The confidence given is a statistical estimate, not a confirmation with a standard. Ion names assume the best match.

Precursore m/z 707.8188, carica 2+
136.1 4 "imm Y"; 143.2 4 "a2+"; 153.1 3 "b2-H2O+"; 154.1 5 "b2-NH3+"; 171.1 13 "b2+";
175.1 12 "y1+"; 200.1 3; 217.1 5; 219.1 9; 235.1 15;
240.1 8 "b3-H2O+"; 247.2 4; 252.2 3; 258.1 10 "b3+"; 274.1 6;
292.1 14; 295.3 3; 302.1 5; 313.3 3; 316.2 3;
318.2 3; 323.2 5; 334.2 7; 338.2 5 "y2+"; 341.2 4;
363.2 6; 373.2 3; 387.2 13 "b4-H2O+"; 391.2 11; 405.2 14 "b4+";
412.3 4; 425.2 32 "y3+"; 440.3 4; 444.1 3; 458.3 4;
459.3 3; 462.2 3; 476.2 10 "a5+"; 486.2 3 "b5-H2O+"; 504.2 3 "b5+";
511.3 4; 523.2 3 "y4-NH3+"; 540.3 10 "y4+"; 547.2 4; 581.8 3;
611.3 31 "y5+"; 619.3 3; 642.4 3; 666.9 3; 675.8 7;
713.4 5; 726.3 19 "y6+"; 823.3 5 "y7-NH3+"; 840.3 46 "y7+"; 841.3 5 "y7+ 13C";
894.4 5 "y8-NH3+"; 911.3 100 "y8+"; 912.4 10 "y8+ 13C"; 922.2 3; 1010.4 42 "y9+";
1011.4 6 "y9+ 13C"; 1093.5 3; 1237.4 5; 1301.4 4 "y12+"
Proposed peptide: IGSM[+15.9949]VANDADSYR (confident)
Calculated mass: 1413.6194 Da
Mass error: +2.5 ppm
Intensity explained: 71%
Residues the ladder does not order: none

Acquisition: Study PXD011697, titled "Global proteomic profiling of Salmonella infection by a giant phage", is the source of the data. The sample derives from Salmonella phage SPN3US. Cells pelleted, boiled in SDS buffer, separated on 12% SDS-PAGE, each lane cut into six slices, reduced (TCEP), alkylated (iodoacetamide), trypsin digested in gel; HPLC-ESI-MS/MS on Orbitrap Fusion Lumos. Sample conditions: material: cells; medium: M9CA medium with glucose. The proteins were cleaved with trypsin. The experiment used Orbitrap Fusion Lumos as its mass spectrometer. The fragment scans are low resolution (about ±0.5 m/z).